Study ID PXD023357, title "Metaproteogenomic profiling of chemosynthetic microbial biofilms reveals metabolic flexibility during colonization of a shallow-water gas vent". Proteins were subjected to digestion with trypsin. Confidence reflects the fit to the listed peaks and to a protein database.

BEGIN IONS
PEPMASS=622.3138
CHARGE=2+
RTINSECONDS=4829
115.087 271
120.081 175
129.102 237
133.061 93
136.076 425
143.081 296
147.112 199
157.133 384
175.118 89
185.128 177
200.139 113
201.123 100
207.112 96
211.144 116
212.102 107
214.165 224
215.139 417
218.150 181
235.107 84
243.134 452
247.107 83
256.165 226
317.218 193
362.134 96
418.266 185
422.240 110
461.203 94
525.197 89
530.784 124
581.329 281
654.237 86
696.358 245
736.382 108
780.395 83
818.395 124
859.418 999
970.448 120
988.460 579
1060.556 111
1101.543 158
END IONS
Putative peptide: AALEYDYTVAK (99%)
PTMs: none
Molecular formula: C57H86N12O19
Error: -0.1 ppm
Bonds covered: 9 of 10
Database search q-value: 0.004
Measured neutral mass: 1242.613 Da
Termini: one end was not made by the enzyme
Order taken from the database: none
Ions assigned: {"859.418": "y7", "988.460": "y8", "243.134": "internal-LE", "136.076": "imm Y", "215.139": "internal-LE-CO", "157.133": "internal-AL-CO", "143.081": "b2", "581.329": "y5", "115.087": "a2", "696.358": "y6", "129.102": "y1-H2O", "256.165": "b3", "147.112": "y1", "317.218": "y3", "418.266": "y4", "218.150": "y2", "185.128": "internal-AL", "1101.543": "y9", "970.448": "y8-H2O", "200.139": "y2-H2O", "201.123": "y2-NH3"}